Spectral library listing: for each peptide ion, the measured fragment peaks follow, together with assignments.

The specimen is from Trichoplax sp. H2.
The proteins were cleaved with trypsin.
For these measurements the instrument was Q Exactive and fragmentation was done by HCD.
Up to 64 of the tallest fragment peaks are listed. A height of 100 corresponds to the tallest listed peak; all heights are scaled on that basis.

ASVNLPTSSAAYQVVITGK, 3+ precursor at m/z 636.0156
131.081 6% a2, 136.076 100% Imm-Y, 143.118 8%, 147.113 28% y1, 159.077 12% b2, 159.114 6%, 171.113 21% internal-PT-CO, 171.149 5% internal-VV-CO,
173.129 7%, 175.120 8%, 181.098 8% internal-PT-H2O, 185.165 8%, 187.109 5% y2-NH3, 187.145 15% internal-IT-CO, 199.108 7% internal-PT, 199.144 6% internal-VV,
199.181 17%, 200.140 16% internal-NL-CO, 201.125 6% y4-NH3++, 204.135 26% y2, 207.113 7% internal-AY-CO, 214.120 23% internal-VN, 215.140 7% internal-IT, 228.135 18% internal-NL,
235.108 7% internal-AY, 240.134 24% b3-H2O, 252.134 5%, 288.203 22%, 292.129 22% internal-YQ, 305.182 78% y3, 327.205 16% internal-VNL, 337.150 5%,
363.730 5% y7-H2O++, 368.193 7%, 372.187 18% b4, 408.182 6%, 411.212 5%, 418.267 49% y4, 426.201 8%, 440.250 5%,
455.735 5%, 457.275 6% a5, 467.262 7% b5-H2O, 468.250 7% b5-NH3, 485.269 33% b5, 490.268 5% internal-YQVV, 515.250 8% internal-PTSSAA, 517.336 53% y5,
616.403 47% y6, 711.390 8% y14++, 725.346 8%, 726.456 6% y7-H2O, 727.440 9% y7-NH3, 744.464 33% y7, 772.353 6%, 806.373 6%,
824.411 15%, 839.427 7% b9-H2O, 907.537 31% y8, 908.513 5%, 923.497 6%, 978.558 19% y9, 999.520 7% b11, 1223.629 6%
ID confidence: almost certain, 99%

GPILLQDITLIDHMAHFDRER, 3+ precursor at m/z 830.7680
173.127 5%, 175.118 32% y1, 183.148 42% internal-PI-CO, 186.087 6%, 199.180 20% internal-IL-CO, 201.122 12% internal-DI-CO, 211.143 7% internal-PI, 223.144 5%,
227.100 5%, 227.173 11% internal-IL, 229.117 5% internal-DI, 230.076 34%, 240.169 44% a3, 242.149 14% internal-LQ, 244.092 6% internal-QD, 250.154 11% b3-H2O,
260.197 4%, 268.137 5%, 268.164 99% b3, 276.165 7%, 324.225 5% internal-PIL, 336.226 30%, 353.253 60% a4, 357.173 6% internal-LQD,
377.144 29%, 381.248 47% b4, 421.316 10%, 449.309 12%, 460.260 26% y3, 466.335 28% a5, 470.256 5% internal-LLQD, 476.209 4%,
494.333 22% b5, 591.266 4% y9-NH3++, 593.256 6%, 599.776 100% y9++, 657.291 5% y10++, 692.318 5%, 713.830 4% y11++, 714.329 5% y11++ isotope,
770.367 6% y12++, 820.899 27% y13++, 825.189 6%, 836.389 4%, 868.930 5% y14-NH3++, 877.439 53% y14++, 912.498 5%, 926.443 11% y15-NH3++,
934.444 14%, 934.954 50% y15++, 951.471 6%, 989.976 14% y16-H2O++, 990.469 48% y16-NH3++, 998.983 71% y16++, 1034.509 5%, 1038.512 13%,
1046.522 5% y17-H2O++, 1047.018 11% y17-NH3++, 1055.522 73% y17++, 1103.571 5%, 1112.062 41% y18++, 1168.604 6% y19++, 1169.109 12% y19++ isotope, 1198.555 20% y9
ID confidence: almost certain, 99%